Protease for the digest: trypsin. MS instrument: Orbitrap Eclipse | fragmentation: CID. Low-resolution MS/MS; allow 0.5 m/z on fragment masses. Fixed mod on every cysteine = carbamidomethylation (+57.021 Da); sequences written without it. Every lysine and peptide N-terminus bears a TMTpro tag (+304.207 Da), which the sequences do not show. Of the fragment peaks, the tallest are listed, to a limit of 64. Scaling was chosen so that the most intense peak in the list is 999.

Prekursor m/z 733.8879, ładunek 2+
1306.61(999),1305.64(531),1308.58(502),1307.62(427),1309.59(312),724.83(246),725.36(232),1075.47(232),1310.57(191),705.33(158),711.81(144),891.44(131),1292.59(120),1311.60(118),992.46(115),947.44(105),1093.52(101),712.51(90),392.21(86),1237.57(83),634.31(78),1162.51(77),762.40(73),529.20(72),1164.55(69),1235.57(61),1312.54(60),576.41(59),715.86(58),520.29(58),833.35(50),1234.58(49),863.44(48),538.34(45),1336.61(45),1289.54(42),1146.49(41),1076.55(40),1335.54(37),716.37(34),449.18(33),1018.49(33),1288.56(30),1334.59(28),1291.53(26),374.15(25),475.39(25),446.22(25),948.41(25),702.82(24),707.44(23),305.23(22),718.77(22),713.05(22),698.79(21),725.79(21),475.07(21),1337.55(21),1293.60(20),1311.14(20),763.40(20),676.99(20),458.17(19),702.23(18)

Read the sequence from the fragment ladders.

Precursor (2+) at m/z 733.8879: neutral mass 1465.761 Da.

y ladder (C-terminus first), start = water + proton (19.018):
y? 374.15: +355.13 = a gap, left open
y? 576.41: +202.26 = a gap that fits A + M, or D + S, or T + T (order open)
y? 762.40: +185.99 = W
y? 833.35: +70.95 = A
y? 947.44: +114.09 = N
y? 1018.49: +71.05 = A
y? 1075.47: +56.98 = G
Mass difference, last y ion to MH+: 391.30 = S with the terminal +304.21

b series | from N-terminus | start H+ (1.007):
b1 392.21: +391.20 = S with the terminal +304.21
b2 449.18: +56.97 = G
b3 520.29: +71.11 = A
b4 634.31: +114.02 = N
b5 705.33: +71.02 = A
b6 891.44: +186.11 = W
b7 992.46: +101.02 = T
b8 1093.52: +101.06 = T
b9 1164.55: +71.03 = A
b10 1292.59: +128.04 = Q
End of the b ladder to MH+ - H2O: 156.17 = R

Calculated mass 1465.760 Da; matched peptide SGANAWTTAQR.

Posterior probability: 99%
Fragment ions:
374.15  y3
392.21  b1
449.18  b2
458.17  y4-NH3
520.29  b3
538.34  y10 2+
576.41  y5
634.31  b4
705.33  b5
724.83  prec-H2O 2+
762.40  y6
763.40  y6 isotope
833.35  y7
863.44  a6
891.44  b6
947.44  y8
948.41  y8 isotope
992.46  b7
1018.49  y9
1075.47  y10
1093.52  b8
1146.49  b9-H2O
1164.55  b9
1292.59  b10
1293.60  b10 isotope